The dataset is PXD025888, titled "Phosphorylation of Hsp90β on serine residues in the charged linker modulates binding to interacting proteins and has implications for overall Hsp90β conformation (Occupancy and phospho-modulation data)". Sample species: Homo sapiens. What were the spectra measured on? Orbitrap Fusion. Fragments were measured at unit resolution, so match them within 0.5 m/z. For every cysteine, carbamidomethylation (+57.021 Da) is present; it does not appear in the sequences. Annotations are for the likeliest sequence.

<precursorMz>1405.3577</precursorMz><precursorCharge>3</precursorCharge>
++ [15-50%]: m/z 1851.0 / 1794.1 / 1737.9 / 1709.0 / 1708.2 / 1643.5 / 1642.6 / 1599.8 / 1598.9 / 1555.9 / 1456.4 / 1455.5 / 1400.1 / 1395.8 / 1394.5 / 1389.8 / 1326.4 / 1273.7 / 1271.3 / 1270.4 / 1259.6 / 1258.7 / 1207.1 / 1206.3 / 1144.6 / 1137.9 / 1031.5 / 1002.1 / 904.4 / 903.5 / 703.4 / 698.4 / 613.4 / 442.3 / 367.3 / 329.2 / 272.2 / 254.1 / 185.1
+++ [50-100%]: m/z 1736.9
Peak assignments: no assignments
Sequence: unidentified
Precursor neutral mass: 4213.051 Da